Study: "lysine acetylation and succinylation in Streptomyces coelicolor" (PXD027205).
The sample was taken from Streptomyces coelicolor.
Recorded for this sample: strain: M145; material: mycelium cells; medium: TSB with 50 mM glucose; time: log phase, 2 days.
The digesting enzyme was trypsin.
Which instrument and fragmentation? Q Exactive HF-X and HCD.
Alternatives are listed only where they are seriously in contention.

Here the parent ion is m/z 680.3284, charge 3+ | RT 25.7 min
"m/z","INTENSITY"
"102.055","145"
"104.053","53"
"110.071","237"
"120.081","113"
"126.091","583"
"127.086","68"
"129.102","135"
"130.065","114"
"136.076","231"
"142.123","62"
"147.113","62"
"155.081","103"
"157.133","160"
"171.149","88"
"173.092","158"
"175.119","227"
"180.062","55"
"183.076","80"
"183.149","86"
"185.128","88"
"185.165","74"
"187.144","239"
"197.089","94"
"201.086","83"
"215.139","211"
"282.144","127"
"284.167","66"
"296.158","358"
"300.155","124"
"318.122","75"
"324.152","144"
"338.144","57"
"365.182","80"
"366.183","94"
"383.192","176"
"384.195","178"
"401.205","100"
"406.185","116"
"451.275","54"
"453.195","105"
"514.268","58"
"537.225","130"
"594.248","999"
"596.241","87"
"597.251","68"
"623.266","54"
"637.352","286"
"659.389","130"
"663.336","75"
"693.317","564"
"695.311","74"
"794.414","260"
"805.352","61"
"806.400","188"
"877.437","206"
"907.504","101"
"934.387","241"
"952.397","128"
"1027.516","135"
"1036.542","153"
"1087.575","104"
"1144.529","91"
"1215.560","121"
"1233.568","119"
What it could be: {"EAEDK[+42.0106]AHEPIAIVGMAC[+57.0215]R": "99%"}
Modified residues: acetylation on K5 and carbamidomethylation on C17; Share of listed intensity explained: 52%; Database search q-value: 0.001; Source protein: Type I polyketide synthase (SCO6274, Q9EX53); Organism: Streptomyces coelicolor; Stretches of unproven order: E1-A2, E3-E8, P9-I10, A16-C17
Fragment ions:
ion	m/z
a(1)+	102.055
Imm-M	104.053
Imm-H	110.071
Imm-K(ac)-NH3	126.091
int IA-CO	157.133
a(2)+	173.092
y(1)+	175.119
b(2)-H2O+	183.076
int IA	185.128
b(2)+	201.086
y(2)-NH3+	318.122
int AHE	338.144
y(3)+	406.185
y(4)+	537.225
y(5)+	594.248
b(5)-H2O+	597.251
y(6)+	693.317
b(7)-H2O+	805.352
y(7)+	806.400
y(8)+	877.437
b(8)-H2O+	934.387
b(8)+	952.397
y(10)+	1087.575
b(10)-H2O+	1144.529
b(11)-H2O+	1215.560
b(11)+	1233.568